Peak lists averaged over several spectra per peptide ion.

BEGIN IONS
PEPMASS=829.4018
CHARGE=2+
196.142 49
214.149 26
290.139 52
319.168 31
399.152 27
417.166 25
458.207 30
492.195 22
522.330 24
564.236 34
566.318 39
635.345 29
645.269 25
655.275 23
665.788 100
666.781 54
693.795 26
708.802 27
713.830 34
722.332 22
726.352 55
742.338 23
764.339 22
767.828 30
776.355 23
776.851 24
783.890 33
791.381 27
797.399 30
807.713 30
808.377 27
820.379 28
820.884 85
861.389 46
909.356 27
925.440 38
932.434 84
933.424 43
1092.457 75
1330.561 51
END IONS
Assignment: TLLTHC[Carbamidomethyl]AQAVASDDR
Est. probability: 99%
Runners-up: none close
PTMs: carbamidomethylation on C6 | Molecular formula: C67H112N22O25S | Intensity explained: 59% | Residues the ladder does not order: T1-L2, T4-H5, A9-A11, S12-D13
Assigned peaks:
290.139 → y2+
492.195 → y4+
861.389 → y8+
932.434 → y9+
1092.457 → y10+
1330.561 → y12+
665.788 → y12++
722.332 → y13++
566.318 → b5+
726.352 → b6+
797.399 → b7+
925.440 → b8+
742.338 → b14++
645.269 → y6-NH3+
458.207 → y9-NH3++
713.830 → y13-NH3++
820.379 → prec-H2O++
820.884 → prec-NH3++
933.424 → y9+ isotope

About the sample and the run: Sample from Zea mays. Fragmentation type: CID.